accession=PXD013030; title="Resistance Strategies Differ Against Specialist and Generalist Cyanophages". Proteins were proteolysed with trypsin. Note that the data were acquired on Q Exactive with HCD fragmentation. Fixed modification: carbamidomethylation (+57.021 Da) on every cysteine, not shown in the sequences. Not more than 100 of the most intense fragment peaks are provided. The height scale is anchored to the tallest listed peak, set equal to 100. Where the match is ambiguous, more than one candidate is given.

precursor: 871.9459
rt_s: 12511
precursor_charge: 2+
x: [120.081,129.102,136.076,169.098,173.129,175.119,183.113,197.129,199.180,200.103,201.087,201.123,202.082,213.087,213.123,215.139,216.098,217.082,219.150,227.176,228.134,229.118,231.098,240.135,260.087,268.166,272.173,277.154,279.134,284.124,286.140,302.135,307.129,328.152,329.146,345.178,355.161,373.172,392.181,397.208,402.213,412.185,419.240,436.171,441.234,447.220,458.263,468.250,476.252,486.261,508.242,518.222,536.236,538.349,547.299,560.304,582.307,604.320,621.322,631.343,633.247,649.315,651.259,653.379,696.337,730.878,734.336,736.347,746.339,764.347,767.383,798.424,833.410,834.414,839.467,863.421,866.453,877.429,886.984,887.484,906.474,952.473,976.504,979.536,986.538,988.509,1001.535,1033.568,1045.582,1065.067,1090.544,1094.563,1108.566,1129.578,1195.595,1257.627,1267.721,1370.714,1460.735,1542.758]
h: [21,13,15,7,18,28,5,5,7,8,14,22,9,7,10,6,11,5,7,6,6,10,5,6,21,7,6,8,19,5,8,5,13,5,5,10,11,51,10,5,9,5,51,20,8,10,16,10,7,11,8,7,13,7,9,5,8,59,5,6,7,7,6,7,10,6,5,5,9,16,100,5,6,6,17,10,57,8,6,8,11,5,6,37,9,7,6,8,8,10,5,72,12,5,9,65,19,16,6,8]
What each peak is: 175.119 y1+, 419.240 y3+, 547.299 y4+, 604.320 y5+, 767.383 y6+, 866.453 y7+, 979.536 y8+, 1094.563 y9+, 1257.627 y10+, 1370.714 y11+, 1542.758 y13+, 201.123 b2+, 373.172 b4+, 486.261 b5+, 649.315 b6+, 764.347 b7+, 877.429 b8+, 976.504 b9+, 402.213 y3-NH3+, 183.113 b2-H2O+, 240.135 b3-H2O+, 355.161 b4-H2O+, 468.250 b5-H2O+, 746.339 b7-H2O+, 173.129 a2+, 345.178 a4+, 458.263 a5+, 621.322 a6+, 736.347 a7+, 863.421 prec-NH3++, 229.118 int DL, 260.087 int SGD, 277.154 int LY, 286.140 int GDL, 392.181 int DLY, 120.081 immonium F, 136.076 immonium Y
Proposed sequence: LSGDLYDLVYGQPFR
Estimated confidence: 99%
PTMs: none
Theoretical neutral mass: 1741.8675 Da
Matched intensity: 62%
Backbone bonds with an ion: 11 of 14
Measured neutral mass: 1741.877 Da